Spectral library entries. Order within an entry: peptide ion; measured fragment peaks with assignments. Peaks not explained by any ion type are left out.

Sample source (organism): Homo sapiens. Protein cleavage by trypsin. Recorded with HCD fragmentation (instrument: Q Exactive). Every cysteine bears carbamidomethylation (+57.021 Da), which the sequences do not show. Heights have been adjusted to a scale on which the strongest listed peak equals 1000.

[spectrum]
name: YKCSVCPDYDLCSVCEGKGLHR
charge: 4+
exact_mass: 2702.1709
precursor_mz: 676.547
Product m/z | Relative intensity | ion
:--- | :--- | :---
204.134 | 375 | y5^3+
292.165 | 182 | b2
312.178 | 158 | y2
329.127 | 396 | int. CSV-H2O
347.137 | 437 | int. CSV
373.116 | 377 | int. CPD
478.742 | 213 | y8^2+
482.283 | 416 | y4
491.177 | 654 | int. PDYD
507.171 | 185 | int. CSVC
571.791 | 453 | y10^2+
635.956 | 436 | y16^3+
651.803 | 921 | y11^2+
667.396 | 339 | y6
708.343 | 560 | y12^2+
765.858 | 419 | y13^2+
766.357 | 461 | y13^2+ 13C
847.390 | 442 | y14^2+
904.907 | 271 | y15^2+
944.922 | 194 | y16-NH3^2+
953.426 | 1000 | y16^2+
956.468 | 623 | y8
1142.575 | 218 | y10
Posterior probability: 99%

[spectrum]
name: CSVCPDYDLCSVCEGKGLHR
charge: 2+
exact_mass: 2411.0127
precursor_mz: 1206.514
Product m/z | Relative intensity | ion
:--- | :--- | :---
175.118 | 249 | y1
220.074 | 95 | a2
230.059 | 117 | b2-H2O
248.069 | 184 | b2
312.177 | 141 | y2
329.128 | 473 | b3-H2O
347.139 | 461 | b3
373.116 | 108 | int. CPD
479.172 | 139 | a4
482.283 | 339 | y4
491.174 | 169 | int. PDYD
507.169 | 338 | b4
604.260 | 83 | int. PDYDL
667.398 | 377 | y6
719.252 | 101 | b6
764.286 | 82 | int. PDYDLC
847.385 | 142 | y14^2+
847.893 | 189 | y14^2+ 13C
953.429 | 502 | y16^2+
956.476 | 464 | y8
997.332 | 135 | b8
1024.945 | 164 | y17-NH3^2+
1033.448 | 350 | y17^2+
1055.541 | 184 | y9
1197.505 | 240 | prec-H2O^2+
1198.008 | 897 | prec-NH3^2+
1302.603 | 422 | y11
1415.697 | 491 | y12
1530.719 | 364 | y13
1693.780 | 448 | y14
1808.813 | 99 | y15
1809.801 | 138 | y15 13C
1905.861 | 1000 | y16
Posterior probability: 99%

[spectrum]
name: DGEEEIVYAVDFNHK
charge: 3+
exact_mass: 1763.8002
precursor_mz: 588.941
Product m/z | Relative intensity | ion
:--- | :--- | :---
136.076 | 619 | immonium Y
145.061 | 191 | a2
173.056 | 246 | b2
241.081 | 240 | int. EE-H2O
259.092 | 467 | int. EE
284.086 | 204 | b3-H2O
302.098 | 232 | b3
415.715 | 245 | y7^2+
545.282 | 253 | y4
546.776 | 288 | y9^2+
560.183 | 301 | b5
660.311 | 389 | y5
759.374 | 522 | y6
830.414 | 690 | y7
993.477 | 1000 | y8
Posterior probability: 99%

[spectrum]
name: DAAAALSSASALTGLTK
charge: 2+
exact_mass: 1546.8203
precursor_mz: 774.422
Product m/z | Relative intensity | ion
:--- | :--- | :---
147.112 | 89 | y1
159.077 | 115 | a2
183.113 | 122 | int. LS-H2O
187.071 | 346 | b2
201.123 | 286 | int. LS
214.120 | 190 | int. AAA
258.108 | 940 | b3
329.143 | 636 | b4
372.189 | 183 | a5
400.182 | 636 | b5
418.265 | 228 | y4
513.267 | 214 | b6
519.313 | 183 | y5
632.400 | 142 | y6
790.466 | 464 | y8
861.505 | 326 | y9
948.538 | 459 | y10
1035.564 | 1000 | y11
1219.696 | 471 | y13
Posterior probability: 99%